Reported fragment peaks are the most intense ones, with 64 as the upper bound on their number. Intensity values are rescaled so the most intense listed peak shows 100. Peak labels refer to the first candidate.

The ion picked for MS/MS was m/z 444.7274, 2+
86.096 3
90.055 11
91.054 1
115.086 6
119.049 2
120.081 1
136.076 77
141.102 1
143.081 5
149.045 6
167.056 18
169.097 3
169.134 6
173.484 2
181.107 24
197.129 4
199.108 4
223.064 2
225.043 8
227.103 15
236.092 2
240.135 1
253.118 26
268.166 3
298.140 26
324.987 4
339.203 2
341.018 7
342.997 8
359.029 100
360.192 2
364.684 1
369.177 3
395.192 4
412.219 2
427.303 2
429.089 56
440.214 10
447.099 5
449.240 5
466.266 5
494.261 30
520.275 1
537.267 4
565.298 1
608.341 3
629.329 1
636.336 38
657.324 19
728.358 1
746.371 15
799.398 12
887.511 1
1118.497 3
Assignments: {"y1 +A": 90.055, "y2 +Y": 253.118, "y4 +PV": 449.240, "y5 +A": 520.275, "y7 +PE": 746.371, "b2 +AA": 143.081, "b3 +P": 240.135, "b4 +E": 369.177, "b5 +A": 440.214, "b6 +P": 537.267, "b7 +V": 636.336, "b8 +Y": 799.398, "y7-H2O": 728.358, "a2": 115.086, "a5": 412.219, "a7": 608.341, "internal APV": 268.166, "internal APE": 298.140, "internal PVY": 360.192, "internal PEAP": 395.192, "internal PEAPV": 494.261, "internal PEAPVY": 657.324, "Imm-Y": 136.076}
Sequence: AAPEAPVYA, probability 99%
Modified residues: none
Precursor error: +1.5 ppm
Intensity explained: 50%
Bonds covered: 7 of 8
Protein: Transcription factor JunD (JUND, P17535)
Location: 187-195
Taxon: Homo sapiens
Stretches of unproven order: none

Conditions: The specimen is from Homo sapiens. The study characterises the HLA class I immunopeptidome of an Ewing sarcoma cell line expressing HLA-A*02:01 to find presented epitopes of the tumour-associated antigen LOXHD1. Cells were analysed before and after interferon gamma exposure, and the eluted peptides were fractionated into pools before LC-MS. Experimental condition: run type: fraction series; strain: SK-N-MC expressing HLA-A*02:01; material: cells; health: Ewing sarcoma; treatment: untreated; extract: HLA class I peptides (bb7.2 immunoprecipitation); fraction: 2. Protease: none. Analysis was carried out on Orbitrap Fusion.